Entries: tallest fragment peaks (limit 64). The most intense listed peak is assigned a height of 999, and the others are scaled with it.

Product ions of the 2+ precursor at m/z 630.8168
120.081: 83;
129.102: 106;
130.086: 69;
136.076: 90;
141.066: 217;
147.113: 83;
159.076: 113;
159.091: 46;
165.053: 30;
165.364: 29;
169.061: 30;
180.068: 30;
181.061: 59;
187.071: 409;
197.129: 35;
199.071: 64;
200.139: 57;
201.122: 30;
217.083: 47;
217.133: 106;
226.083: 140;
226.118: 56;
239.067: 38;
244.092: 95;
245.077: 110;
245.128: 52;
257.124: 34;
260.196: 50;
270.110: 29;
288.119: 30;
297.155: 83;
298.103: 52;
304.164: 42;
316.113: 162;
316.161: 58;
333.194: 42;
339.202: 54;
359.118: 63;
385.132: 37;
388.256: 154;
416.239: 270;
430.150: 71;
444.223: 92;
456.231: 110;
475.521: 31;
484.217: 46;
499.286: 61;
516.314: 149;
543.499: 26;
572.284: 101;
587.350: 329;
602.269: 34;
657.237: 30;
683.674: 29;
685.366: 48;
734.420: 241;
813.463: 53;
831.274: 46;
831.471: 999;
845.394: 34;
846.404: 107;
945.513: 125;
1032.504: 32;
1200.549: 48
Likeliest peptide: ADENPFAQGALK
How sure: secure, 99%
Chemical formula: C55H85N15O19
Monoisotopic mass: 1259.6146 Da
Precursor error: +3.5 ppm
Matched intensity: 70%
From protein: Gelsolin (GSN, P06396)
Termini: one end was not made by the enzyme
Order taken from the database: A1-D2, G9-A10
Explained peaks: 120.081 imm(F), 129.102 y1-H2O+, 130.086 y1-NH3+, 147.113 y1+, 159.076 a2+, 169.061 b2-H2O+, 187.071 b2+, 217.083 DE-CO internal, 217.133 PF-CO internal, 226.083 EN-H2O internal, 244.092 EN internal, 245.077 DE internal, 245.128 PF internal, 257.124 AQG internal, 260.196 y2+, 288.119 a3+, 298.103 b3-H2O+, 316.113 b3+, 359.118 DEN internal, 388.256 y4+, 416.239 y8++, 444.223 PFAQ internal, 499.286 y5-NH3+, 516.314 y5+, 572.284 PFAQGA internal, 587.350 y6+, 734.420 y7+, 831.471 y8+, 945.513 y9+

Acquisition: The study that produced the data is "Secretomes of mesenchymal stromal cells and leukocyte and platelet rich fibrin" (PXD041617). The specimen is from Homo sapiens. The study compares the secreted proteome of human bone marrow mesenchymal stromal cells with that of leukocyte- and platelet-rich fibrin, an established growth-factor therapy, in the context of wound healing and regeneration. Conditioned media from three donors per group were analysed by label-free quantitative proteomics, with an additional pooled sample per group. Conditions of this sample: material: L-PRF conditioned medium; extract: conditioned medium, 3 kDa ultrafiltration. The protein sample was treated with trypsin for digestion. The instrument in this experiment was LTQ Orbitrap Elite; ions were fragmented by HCD.